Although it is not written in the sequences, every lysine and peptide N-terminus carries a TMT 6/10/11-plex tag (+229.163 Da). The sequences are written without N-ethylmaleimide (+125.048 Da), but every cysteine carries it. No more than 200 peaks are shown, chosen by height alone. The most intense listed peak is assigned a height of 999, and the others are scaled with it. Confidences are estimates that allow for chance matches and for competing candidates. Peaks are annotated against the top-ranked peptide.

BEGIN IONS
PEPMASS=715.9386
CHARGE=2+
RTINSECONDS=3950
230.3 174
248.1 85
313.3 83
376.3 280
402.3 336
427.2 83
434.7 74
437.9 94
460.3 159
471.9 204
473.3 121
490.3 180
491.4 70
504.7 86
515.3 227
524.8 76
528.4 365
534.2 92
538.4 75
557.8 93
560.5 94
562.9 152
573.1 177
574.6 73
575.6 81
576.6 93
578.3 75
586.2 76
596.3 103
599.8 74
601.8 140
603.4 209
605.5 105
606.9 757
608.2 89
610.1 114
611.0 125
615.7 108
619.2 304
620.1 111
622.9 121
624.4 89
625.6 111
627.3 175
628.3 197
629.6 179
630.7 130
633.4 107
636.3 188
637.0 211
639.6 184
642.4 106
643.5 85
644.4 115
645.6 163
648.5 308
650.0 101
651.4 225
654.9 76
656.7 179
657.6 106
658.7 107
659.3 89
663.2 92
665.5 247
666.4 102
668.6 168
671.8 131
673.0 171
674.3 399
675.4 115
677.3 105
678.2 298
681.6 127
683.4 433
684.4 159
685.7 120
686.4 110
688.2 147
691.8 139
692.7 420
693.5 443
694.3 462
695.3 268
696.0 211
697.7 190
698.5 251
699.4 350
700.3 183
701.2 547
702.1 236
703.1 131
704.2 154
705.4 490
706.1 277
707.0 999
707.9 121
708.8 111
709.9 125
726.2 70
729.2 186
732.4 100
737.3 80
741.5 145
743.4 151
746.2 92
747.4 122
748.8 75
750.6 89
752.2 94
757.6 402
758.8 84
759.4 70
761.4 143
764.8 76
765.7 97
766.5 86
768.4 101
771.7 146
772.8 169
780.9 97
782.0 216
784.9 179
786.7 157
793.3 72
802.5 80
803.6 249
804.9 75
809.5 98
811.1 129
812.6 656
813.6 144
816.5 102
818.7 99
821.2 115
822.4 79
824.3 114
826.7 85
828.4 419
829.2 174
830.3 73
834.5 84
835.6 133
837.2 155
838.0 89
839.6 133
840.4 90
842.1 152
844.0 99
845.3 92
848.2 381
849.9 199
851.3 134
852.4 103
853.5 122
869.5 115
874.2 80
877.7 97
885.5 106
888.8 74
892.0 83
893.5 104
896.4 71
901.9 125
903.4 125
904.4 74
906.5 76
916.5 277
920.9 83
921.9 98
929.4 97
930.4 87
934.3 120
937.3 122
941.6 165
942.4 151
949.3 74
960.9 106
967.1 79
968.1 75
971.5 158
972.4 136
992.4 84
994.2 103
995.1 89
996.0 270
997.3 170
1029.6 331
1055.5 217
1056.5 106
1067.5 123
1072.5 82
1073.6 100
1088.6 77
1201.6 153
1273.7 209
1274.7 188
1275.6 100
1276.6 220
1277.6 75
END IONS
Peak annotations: 376.3 is y1 +K; 490.3 is y2 +N; 603.4 is y3 +L; 674.3 is y4 +A; 803.6 is y5 +E; 916.5 is y6 +L; 1029.6 is y7 +I; 515.3 is b3 +GDI; 628.3 is b4 +L; 757.6 is b5 +E; 828.4 is b6 +A; 941.6 is b7 +L; 1055.5 is b8 +N; 402.3 is b2 or y5^2; 707.0 is p-H2O^2; 491.4 is y2+i; 675.4 is y4+i; 758.8 is b5+i; 1056.5 is b8+i
Suggested sequence: GDILEALNK
Reliability: 99%
PTMs: only the fixed ones
Elemental formula: C58[13C]8H113N13[15N]2O19
Precursor error: +5.6 ppm
Share of listed intensity explained: 16%
Cleavages seen: 7 of 8
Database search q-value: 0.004
Protein match: Mitotic deacetylase associated SANT domain protein (Mideas, E9Q2I4)
Organism: Mus musculus
Measured neutral mass: 1429.863 Da
Residues whose order the peaks leave open: G1-D2

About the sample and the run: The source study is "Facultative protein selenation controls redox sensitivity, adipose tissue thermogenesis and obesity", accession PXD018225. Organism of origin: Mus musculus. Proteins were subjected to digestion with trypsin. Acquisition details: instrument LTQ Orbitrap Velos, fragmentation CID. The fragment scans are low resolution (about ±0.5 m/z).